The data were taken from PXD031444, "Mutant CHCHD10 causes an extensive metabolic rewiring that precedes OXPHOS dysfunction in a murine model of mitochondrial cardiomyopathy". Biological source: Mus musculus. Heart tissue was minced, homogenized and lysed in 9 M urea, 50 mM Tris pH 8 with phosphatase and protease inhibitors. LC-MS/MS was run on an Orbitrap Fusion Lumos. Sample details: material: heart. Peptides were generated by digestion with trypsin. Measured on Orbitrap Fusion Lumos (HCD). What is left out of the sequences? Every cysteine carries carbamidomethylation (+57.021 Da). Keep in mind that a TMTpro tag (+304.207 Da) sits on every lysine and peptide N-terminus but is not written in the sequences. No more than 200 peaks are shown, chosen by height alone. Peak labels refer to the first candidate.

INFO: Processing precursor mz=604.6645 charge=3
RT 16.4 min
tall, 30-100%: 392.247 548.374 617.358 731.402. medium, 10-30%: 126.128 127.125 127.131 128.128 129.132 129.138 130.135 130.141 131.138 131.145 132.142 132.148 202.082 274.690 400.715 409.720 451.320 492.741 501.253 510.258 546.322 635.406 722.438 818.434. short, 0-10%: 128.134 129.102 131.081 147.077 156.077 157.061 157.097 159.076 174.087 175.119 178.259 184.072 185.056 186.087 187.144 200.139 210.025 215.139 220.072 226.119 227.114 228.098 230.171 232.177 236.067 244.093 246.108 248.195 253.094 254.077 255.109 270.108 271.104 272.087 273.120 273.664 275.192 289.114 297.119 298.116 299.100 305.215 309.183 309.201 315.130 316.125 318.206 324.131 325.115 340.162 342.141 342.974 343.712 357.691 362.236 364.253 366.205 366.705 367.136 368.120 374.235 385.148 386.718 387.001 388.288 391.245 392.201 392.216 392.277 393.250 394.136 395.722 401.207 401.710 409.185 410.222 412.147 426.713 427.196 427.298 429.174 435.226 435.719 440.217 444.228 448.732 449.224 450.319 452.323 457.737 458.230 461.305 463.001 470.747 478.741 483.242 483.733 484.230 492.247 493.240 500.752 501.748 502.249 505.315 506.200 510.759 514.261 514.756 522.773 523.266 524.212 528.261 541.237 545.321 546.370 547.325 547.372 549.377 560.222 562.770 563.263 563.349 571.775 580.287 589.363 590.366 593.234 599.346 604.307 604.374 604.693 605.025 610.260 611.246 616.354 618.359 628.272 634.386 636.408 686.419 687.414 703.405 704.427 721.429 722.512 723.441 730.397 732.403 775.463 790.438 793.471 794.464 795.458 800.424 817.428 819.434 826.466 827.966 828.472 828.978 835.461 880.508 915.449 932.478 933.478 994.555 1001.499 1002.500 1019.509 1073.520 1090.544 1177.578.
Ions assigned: reporter (126.128); reporter (127.125); reporter (127.131); reporter (128.128); reporter (128.134); reporter (129.132); reporter (129.138); reporter (130.135); reporter (130.141); int(SA-CO) (131.081); reporter (131.138); reporter (131.145); reporter (132.142); reporter (132.148); int(SA) (159.076); int(NS-CO) (174.087); int(NS-H2O) (184.072); int(AN) (186.087); int(NS) (202.082); int(PGA) (226.119); int(SAS-H2O) (228.098); int(SAS) (246.108); int(ANS-H2O) (255.109); int(SNS-H2O) (271.104); int(ANS) (273.120); y2^2+ (274.690); y2^2+ 13C (275.192); int(SNS) (289.114); int(NSN-H2O) (298.116); cleaved tag (305.215); y3-H2O^2+ (309.201); int(NSN) (316.125); y3^2+ (318.206); int(PGAN) (340.162); a1 (364.253); b1 (392.247); b1 13C (393.250); int(PGANS) (427.196); y1 (451.320); y1 13C (452.323); a2 (461.305); int(PGANSN) (541.237); b3 (546.322); b3 13C (547.325); y2 (548.374); y2 13C (549.377); a4 (589.363); a4 13C (590.366); b4-H2O (599.346); b4 (617.358); b4 13C (618.359); y3 (635.406); y3 13C (636.408); a5 (703.405); y4-H2O (704.427); y4 (722.438); y4 13C (723.441); b5 (731.402); b5 13C (732.403); y5-H2O (775.463); a6 (790.438); y5 (793.471); b6-H2O (800.424); b6 (818.434); b6 13C (819.434); y6 (880.508); b7-NH3 (915.449); b7 (932.478); b7 13C (933.478); y7 (994.555); b8-H2O (1001.499); b8-H2O 13C (1002.500); b8 (1019.509); b9-NH3 (1073.520); b9 (1090.544); b10 (1177.578)
Possible identities:
1) SPGANSNSASSPK (confident)
PTMs: only the fixed ones | Molecular formula: C63[13C]14H128N18[15N]4O27 | Calculated mass: 1810.9670 Da | Precursor error: +2.6 ppm | Share of listed intensity explained: 69% | Organism: Mus musculus | Observed mass: 1810.972 Da | Residues whose order the peaks leave open: P2-G3